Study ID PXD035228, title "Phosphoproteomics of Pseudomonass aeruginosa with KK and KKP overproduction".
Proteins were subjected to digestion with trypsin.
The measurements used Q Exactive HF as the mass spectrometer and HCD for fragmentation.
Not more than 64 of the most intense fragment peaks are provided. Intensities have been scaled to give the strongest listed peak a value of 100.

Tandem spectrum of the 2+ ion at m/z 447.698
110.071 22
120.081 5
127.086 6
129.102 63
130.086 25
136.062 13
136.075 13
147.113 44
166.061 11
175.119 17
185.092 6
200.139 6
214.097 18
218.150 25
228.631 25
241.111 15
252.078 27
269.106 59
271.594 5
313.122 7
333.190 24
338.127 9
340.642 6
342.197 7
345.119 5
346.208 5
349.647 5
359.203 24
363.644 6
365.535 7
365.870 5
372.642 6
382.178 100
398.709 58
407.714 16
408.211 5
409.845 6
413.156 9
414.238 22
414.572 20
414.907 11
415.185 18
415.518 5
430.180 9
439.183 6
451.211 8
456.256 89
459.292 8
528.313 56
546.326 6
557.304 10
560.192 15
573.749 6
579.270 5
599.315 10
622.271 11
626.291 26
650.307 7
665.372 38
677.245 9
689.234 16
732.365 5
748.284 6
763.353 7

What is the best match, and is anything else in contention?
MHS(+79.97)LQAK
Match probability: 99%

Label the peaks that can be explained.
382.178  y6²⁺
129.102  y1-H2O
269.106  b2
398.709  precursor-H3PO4²⁺
528.313  y5-H3PO4
147.113  y1
665.372  y6-H3PO4
626.291  y5
130.086  y1-NH3
218.150  y2
333.190  y6-H3PO4²⁺
110.071  immonium H
241.111  a2
677.245  b5
338.127  b3-H3PO4
451.211  b4-H3PO4
459.292  y4
650.307  b6-H3PO4
763.353  y6
439.183  precursor-NH3²⁺
748.284  b6
200.139  y2-H2O
579.270  b5-H3PO4
346.208  y3

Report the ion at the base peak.
That's y6²⁺ at m/z 382.178, in other words the last 6 residues (HSLQAK), charge 2+.

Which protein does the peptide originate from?
Deoxyuridine 5'-triphosphate nucleotidohydrolase (dut, Q9HTN3), residues 1 to 7.